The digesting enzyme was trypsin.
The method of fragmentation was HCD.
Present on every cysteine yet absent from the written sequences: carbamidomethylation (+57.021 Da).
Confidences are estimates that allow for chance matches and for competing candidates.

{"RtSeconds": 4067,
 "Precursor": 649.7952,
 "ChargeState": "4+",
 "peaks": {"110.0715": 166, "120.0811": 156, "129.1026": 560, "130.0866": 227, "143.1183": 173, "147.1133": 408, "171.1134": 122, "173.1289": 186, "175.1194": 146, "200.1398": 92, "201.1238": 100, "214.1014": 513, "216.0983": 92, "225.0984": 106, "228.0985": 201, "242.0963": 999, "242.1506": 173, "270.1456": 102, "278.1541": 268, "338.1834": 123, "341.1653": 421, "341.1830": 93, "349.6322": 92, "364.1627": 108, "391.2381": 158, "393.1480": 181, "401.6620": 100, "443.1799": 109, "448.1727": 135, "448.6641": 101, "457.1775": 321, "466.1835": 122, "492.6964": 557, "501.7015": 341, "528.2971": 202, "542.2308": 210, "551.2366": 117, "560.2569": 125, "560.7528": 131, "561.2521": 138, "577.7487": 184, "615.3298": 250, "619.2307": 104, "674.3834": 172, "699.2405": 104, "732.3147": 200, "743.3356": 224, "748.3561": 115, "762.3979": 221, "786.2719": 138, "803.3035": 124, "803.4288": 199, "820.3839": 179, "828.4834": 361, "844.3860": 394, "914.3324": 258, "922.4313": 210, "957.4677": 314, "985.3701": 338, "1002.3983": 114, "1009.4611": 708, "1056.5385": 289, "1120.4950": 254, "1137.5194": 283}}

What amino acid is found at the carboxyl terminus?
Lysine, symbol K.

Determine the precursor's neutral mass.
The value is 2595.152 Da, the product of (m/z − 1.00728) and 4.

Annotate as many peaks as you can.
110.07: imm(H)
120.08: imm(F)
129.10: y1-H2O
130.09: y1-NH3
143.12: AV-CO internal
147.11: y1
171.11: AV internal
173.13: SL-CO internal
201.12: SL internal
216.10: SQ internal
225.10: SH internal
242.15: LQ internal
278.15: y2
338.18: SHL internal
349.63: b6-H2O²⁺
391.24: y3
393.15: b7-H2O²⁺
457.18: b8-H2O²⁺
466.18: b8²⁺
492.70: b9-H2O²⁺
501.70: b9²⁺
528.30: y4
542.23: b10-H2O²⁺
551.24: b10²⁺
560.26: y9-H2O²⁺
560.75: y9-NH3²⁺
561.25: y9-NH3²⁺ isotope
577.75: b11-H2O²⁺
615.33: y5
699.24: b6-NH3
748.36: y13²⁺
762.40: y6
786.27: b7-NH3
803.30: b7
914.33: b8-NH3
922.43: y7
985.37: b9-NH3
1002.40: b9
1009.46: y8
1120.50: y9-NH3
1137.52: y9

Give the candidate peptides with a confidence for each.
1. QTM(ox)SHDSQAVASSLQSCFSHLMK, probability 0.99

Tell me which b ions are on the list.
b7, b8, b9 and b10.